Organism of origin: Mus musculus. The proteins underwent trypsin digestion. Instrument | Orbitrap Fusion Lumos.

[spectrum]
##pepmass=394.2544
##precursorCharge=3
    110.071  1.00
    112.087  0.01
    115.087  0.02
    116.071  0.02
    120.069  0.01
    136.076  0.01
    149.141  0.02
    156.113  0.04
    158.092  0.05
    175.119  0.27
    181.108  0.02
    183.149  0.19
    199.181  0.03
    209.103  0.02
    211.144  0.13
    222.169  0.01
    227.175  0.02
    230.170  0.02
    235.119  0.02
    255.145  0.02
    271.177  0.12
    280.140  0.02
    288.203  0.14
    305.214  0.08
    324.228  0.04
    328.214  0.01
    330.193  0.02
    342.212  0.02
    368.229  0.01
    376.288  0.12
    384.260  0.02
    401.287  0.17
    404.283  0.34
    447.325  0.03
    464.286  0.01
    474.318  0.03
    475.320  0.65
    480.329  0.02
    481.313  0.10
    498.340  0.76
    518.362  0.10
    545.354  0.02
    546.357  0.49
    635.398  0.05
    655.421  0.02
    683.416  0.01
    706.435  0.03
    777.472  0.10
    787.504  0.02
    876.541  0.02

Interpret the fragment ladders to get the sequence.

With a charge of 3+, the precursor at m/z 394.2544 amounts to 1179.741 Da as a neutral molecule.

y ladder from the C-terminus, baseline water + proton = 19.018:
y1 175.119: +156.101 = R
y2 288.203: +113.084 = L/I
y3 401.287: +113.084 = L/I
y4 498.340: +97.053 = P
y5 635.398: +137.058 = H
y6 706.435: +71.037 = A
y7 777.472: +71.037 = A
The last y ion falls 403.28 short of MH+, which corresponds to V with the terminal +304.21

b series (read from the N-terminus; start 1.007, a proton):
b1 404.283: +403.276 = V with the terminal +304.21
b2 475.320: +71.037 = A
b3 546.357: +71.037 = A
b4 683.416: +137.059 = H

Result: [TMTpro]-VAAHPILR, 1179.741 Da (calculated). The steps do not tell L from I, so the letters chosen there are not shown by the ladders.

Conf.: very strong, 99%
Assignments:
110.071  immonium H
112.087  immonium R-17
158.092  y1-17
175.119  y1
181.108  int. AH-28
183.149  int. PI-28
199.181  int. IL-28
209.103  int. AH
211.144  int. PI
227.175  int. IL
235.119  int. HP
271.177  y2-17
280.140  int. AAH
288.203  y2
305.214  tag ion
324.228  int. PIL
342.212  b4(2+)
376.288  a1
384.260  y3-17
401.287  y3
404.283  b1
447.325  a2
475.320  b2
480.329  y4-18
481.313  y4-17
498.340  y4
518.362  a3
546.357  b3
635.398  y5
655.421  a4
683.416  b4
706.435  y6
777.472  y7